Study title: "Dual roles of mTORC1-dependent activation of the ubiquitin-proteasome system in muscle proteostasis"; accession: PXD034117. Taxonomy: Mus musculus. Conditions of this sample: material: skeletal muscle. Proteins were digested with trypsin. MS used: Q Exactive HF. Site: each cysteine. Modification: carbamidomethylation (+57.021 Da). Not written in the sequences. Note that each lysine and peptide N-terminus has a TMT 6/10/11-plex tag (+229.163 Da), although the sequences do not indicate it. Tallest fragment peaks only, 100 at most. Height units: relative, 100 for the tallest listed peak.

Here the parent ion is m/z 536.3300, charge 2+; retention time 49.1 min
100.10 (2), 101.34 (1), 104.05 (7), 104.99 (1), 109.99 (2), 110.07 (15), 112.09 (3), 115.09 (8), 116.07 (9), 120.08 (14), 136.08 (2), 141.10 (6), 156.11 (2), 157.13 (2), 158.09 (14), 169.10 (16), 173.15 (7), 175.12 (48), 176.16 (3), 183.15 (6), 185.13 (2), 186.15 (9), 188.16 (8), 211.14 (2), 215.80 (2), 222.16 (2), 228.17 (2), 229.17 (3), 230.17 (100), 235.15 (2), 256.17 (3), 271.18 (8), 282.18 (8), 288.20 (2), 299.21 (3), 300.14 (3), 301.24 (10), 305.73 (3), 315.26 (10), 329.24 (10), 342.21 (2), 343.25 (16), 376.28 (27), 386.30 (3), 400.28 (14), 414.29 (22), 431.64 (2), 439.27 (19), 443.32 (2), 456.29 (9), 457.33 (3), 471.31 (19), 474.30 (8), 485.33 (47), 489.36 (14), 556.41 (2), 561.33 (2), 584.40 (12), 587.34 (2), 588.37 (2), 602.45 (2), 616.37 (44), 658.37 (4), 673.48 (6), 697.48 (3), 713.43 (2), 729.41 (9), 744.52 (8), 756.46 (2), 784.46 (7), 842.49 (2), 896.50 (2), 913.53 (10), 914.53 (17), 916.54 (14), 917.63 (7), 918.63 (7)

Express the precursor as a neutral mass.
1070.645 Da = 2 × (m/z − 1.00728).

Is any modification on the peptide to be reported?
No, none to report.

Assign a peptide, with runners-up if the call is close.
LAAMPALR (confidence 90%)

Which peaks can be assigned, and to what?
[(230.17, "tag ion"), (175.12, "y1"), (485.33, "b3"), (616.37, "b4"), (414.29, "b2"), (439.27, "y4-NH3"), (343.25, "b1"), (158.09, "y1-NH3"), (315.26, "a1"), (456.29, "y4"), (729.41, "y7"), (282.18, "int PAL"), (271.18, "y2-NH3"), (104.05, "imm M"), (784.46, "b6"), (658.37, "y6"), (112.09, "imm R-NH3"), (300.14, "int AMP"), (457.33, "a3"), (386.30, "a2"), (588.37, "a4"), (713.43, "b5"), (587.34, "y5"), (288.20, "y2"), (756.46, "a6"), (342.21, "y3-NH3")]

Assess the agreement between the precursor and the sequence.
m/z (calc) = 536.3309; error = -1.8 ppm.